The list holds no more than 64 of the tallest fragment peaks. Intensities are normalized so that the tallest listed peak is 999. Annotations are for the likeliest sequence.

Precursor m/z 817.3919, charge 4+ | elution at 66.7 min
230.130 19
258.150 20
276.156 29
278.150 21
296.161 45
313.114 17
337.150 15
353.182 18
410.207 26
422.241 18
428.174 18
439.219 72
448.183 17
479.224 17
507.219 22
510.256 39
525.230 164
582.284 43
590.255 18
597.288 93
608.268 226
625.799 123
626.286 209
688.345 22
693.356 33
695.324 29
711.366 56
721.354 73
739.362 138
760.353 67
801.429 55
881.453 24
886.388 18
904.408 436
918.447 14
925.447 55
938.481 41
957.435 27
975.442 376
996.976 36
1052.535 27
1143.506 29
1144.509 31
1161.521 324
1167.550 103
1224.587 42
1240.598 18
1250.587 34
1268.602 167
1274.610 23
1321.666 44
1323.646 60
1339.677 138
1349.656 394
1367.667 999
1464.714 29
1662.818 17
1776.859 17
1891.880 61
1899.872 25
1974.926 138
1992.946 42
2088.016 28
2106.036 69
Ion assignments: 276.156: y2 +EK, 439.219: y3 +Y, 510.256: y4 +A, 597.288: y5 +S, 760.353: y6 +Y, 904.408: y8 +SG, 975.442: y9 +A, 1161.521: y10 +W, 1274.610: y11 +L, 1899.872: y18, 337.150: b4, 688.345: b7 +ITH, 801.429: b8 +L, 938.481: b9 +H, 1052.535: b10 +N, 1167.550: b11 +D, 1268.602: b12 +T, 1367.667: b13 +V, 1464.714: b14 +P, 1662.818: b16 +PT, 1776.859: b18 +GG, 1891.880: b19 +D, 1992.946: b20 +T, 996.976: b20^2, 2106.036: b21 +L, 258.150: y2-18, 886.388: y8-18, 957.435: y9-18, 479.224: y9-18^2, 1143.506: y10-18, 1144.509: y10-17, 1250.587: b12-18, 625.799: b12-18^2, 626.286: b12-17^2, 1349.656: b13-18, 1974.926: b20-18, 2088.016: b21-18, 1339.677: a13, 278.150: int PPT-18, 296.161: int PPT, 353.182: int PPTG, 410.207: int PPTGG, 428.174: int PTGGD, 525.230: int PPTGGD
Candidate: (-17.03)-QPAGITHLHNDTVPPTGGDTLWASGYSAYEK
Est. probability: 99%
Other contenders: none found
Elemental formula: C146H212N38O48
Mass error: +2.1 ppm
Intensity explained: 83%
Bonds covered: 21 of 30
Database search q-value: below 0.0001
Organism: Sordaria macrospora
Precursor neutral mass: 3265.538 Da
Order taken from the database: Q1-G4, I5-H7, P15-T16, S24-G25, E30-K31

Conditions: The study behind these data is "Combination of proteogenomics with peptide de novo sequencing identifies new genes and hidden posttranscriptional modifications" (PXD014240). The sample material stems from Sordaria macrospora. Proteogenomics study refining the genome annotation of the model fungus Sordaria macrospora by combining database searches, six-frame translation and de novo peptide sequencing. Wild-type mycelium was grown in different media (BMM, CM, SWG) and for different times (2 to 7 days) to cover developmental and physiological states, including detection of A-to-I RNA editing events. Sample conditions: strain: R19027 (wild type); genotype: wild type; genome: PRJNA391581; material: mycelium; time: 7 days; medium: BMM liquid medium; method: trypsin digestion, pH 8. The digesting enzyme was trypsin.